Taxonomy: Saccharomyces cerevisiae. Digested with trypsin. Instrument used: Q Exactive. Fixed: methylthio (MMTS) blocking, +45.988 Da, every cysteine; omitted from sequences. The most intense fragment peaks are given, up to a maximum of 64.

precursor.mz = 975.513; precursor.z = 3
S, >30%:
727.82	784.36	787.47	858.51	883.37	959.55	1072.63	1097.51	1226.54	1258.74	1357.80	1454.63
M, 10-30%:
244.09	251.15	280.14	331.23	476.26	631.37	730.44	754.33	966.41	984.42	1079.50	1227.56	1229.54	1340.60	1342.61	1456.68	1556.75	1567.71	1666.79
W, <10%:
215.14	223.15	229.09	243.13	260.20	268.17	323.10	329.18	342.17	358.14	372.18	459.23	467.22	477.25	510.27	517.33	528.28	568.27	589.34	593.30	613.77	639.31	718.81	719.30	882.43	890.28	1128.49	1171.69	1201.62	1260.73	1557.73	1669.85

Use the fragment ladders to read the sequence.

Precursor m/z 975.513, charge 3+, neutral mass 2923.517 Da.

y series, C-terminal residue first, counted from water plus a proton (19.018):
y2 260.20: +241.18 = a gap consistent with K + L/I
y3 331.23: +71.03 = A
y5 517.33: +186.10 = a gap consistent with S + V
y6 631.37: +114.04 = N
y7 730.44: +99.07 = V
y8 787.47: +57.03 = G
y9 858.51: +71.04 = A
y10 959.55: +101.04 = T
y11 1072.63: +113.08 = L/I
y12 1171.69: +99.06 = V
y13 1258.74: +87.05 = S
y14 1357.80: +99.06 = V
What remains between the final y ion and the whole peptide (MH+)? 1566.72 = a gap that this step does not resolve

b ladder (N-terminus first), start = proton (1.007):
b2 251.15: +250.14 = a gap consistent with H + L/I
b4 467.22: +216.07 = a gap consistent with D + T, or E + S
b5 568.27: +101.05 = T
b6 639.31: +71.04 = A
b7 754.33: +115.02 = D
b8 883.37: +129.04 = E
b9 984.42: +101.05 = T
b10 1097.51: +113.09 = L/I
b11 1226.54: +129.03 = E
b12 1340.60: +114.06 = N
b13 1454.63: +114.03 = N
b14 1567.71: +113.08 = L/I
b15 1666.79: +99.08 = V

Putting the steps together: [250.14 Da][216.07 Da]TADETLENNLVSVLTAGVN[186.10 Da]A[241.18 Da]. This is not a full sequence. Leu and Ile weigh the same, so both are written L.

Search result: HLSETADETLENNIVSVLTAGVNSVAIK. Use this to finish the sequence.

HL accounts for the 250.14 gap (calc. 250.143).
SE accounts for the 216.07 gap (calc. 216.075).
SV accounts for the 186.10 gap (calc. 186.100).
IK accounts for the 241.18 gap (calc. 241.179).
Whole peptide: calculated 2923.514 Da, measured 2923.517.

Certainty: confident, 99%
Assigned peaks: {"260.20": "y2 +IK", "331.23": "y3 +A", "517.33": "y5 +SV", "631.37": "y6 +N", "730.44": "y7 +V", "787.47": "y8 +G", "858.51": "y9 +A", "959.55": "y10 +T", "1072.63": "y11 +L", "1171.69": "y12 +V", "1258.74": "y13 +S", "1357.80": "y14 +V", "251.15": "b2 +HL", "467.22": "b4 +SE", "568.27": "b5 +T", "639.31": "b6 +A", "754.33": "b7 +D", "883.37": "b8 +E", "984.42": "b9 +T", "1097.51": "b10 +L", "1226.54": "b11 +E", "613.77": "b11^2", "1340.60": "b12 +N", "1454.63": "b13 +N", "727.82": "b13^2", "1567.71": "b14 +I", "784.36": "b14^2", "1666.79": "b15 +V", "966.41": "b9-18", "1079.50": "b10-18", "718.81": "b13-18^2", "719.30": "b13-17^2", "223.15": "a2", "215.14": "internal TL", "229.09": "internal NN", "243.13": "internal LE", "244.09": "internal EN", "329.18": "internal TAGV", "342.17": "internal NNI", "372.18": "internal NSVA"}